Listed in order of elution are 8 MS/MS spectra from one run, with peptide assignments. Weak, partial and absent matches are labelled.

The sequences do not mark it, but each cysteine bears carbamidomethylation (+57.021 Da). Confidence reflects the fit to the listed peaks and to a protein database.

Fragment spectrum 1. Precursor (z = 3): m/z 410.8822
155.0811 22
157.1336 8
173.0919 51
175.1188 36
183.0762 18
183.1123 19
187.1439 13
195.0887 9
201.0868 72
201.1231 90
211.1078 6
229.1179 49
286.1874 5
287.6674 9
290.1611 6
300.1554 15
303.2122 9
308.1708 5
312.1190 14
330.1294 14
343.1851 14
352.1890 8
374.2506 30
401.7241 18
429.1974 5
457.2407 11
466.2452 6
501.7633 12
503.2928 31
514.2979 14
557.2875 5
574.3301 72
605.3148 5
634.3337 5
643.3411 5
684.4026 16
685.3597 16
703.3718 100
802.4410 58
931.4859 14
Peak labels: nothing assigned
Match: unidentified
Neutral mass: 1229.625 Da

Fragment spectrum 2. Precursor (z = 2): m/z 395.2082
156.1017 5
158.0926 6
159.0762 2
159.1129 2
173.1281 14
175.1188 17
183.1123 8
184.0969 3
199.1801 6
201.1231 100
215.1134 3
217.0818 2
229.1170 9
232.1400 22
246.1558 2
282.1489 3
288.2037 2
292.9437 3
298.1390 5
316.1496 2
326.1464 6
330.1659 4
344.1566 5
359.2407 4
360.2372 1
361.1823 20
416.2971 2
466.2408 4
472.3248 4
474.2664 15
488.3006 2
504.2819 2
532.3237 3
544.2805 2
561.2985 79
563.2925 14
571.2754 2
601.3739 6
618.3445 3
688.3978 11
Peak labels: 175.1188 y1 +R; 232.1400 y2 +G; 361.1823 y3 +E; 474.2664 y4 +I; 561.2985 y5 +S; 229.1170 b2 +DL; 316.1496 b3 +S; 158.0926 y1-NH3; 215.1134 y2-NH3; 344.1566 y3-NH3; 298.1390 b3-H2O; 201.1231 a2; 330.1659 int SIE
Match: DLSIEGR
Conf.: 85%
Monoisotopic mass: 788.4028 Da
Explained intensity: 71%
Cleavages seen: 5 of 6
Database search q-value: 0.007
Source protein: 3-isopropylmalate dehydratase large subunit (leuC, Q9HZA3)
Neutral mass: 788.402 Da

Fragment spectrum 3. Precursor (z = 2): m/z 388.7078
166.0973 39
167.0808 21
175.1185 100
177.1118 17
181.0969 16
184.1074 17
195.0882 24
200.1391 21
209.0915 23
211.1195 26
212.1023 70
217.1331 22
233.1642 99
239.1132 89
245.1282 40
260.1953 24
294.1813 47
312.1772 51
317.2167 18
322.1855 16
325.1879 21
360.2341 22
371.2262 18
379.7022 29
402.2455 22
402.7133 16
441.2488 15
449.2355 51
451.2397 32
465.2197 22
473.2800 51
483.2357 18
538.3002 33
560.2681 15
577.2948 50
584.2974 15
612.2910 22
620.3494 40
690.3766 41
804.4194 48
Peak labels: nothing assigned
Match: unassigned
Neutral mass: 775.401 Da

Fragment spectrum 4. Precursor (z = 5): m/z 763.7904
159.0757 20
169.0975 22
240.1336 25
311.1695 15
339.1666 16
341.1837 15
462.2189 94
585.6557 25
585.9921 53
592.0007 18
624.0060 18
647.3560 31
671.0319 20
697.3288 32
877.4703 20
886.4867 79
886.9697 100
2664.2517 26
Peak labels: nothing assigned
Match: unknown
Neutral mass: 3813.916 Da

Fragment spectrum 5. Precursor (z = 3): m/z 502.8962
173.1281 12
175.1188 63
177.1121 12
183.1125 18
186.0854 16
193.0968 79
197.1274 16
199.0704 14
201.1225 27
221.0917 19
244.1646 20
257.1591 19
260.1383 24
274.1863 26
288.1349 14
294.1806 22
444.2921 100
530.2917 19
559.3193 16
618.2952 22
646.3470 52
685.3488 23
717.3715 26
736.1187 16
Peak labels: nothing assigned
Match: unknown
Neutral mass: 1505.667 Da

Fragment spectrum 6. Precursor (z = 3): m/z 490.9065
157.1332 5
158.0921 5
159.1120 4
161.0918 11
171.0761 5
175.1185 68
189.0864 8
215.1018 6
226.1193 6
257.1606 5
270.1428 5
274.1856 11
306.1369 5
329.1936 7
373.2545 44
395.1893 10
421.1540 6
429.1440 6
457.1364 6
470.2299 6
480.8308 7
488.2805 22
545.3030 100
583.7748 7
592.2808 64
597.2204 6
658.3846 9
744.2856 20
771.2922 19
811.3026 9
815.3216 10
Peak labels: nothing assigned
Match: unknown
Neutral mass: 1469.698 Da

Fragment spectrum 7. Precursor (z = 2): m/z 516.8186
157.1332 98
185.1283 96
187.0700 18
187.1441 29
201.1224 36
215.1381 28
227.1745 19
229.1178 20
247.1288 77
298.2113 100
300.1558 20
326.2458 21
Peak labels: nothing assigned
Match: unidentified
Neutral mass: 1031.623 Da

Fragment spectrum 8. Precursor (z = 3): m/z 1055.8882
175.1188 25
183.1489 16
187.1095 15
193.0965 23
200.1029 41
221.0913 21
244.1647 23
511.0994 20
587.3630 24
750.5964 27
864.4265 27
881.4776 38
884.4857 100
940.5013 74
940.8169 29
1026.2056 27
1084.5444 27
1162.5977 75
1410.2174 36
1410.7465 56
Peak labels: nothing assigned
Match: unidentified
Neutral mass: 3164.643 Da

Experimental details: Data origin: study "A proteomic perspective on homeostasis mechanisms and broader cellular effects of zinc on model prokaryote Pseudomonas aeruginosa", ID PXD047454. Sample from Pseudomonas aeruginosa PAO1. Sample conditions: material: cells; medium: M9 minimal medium; time: 16 h (mid-log phase). Cleaved with trypsin. The instrument was Q Exactive.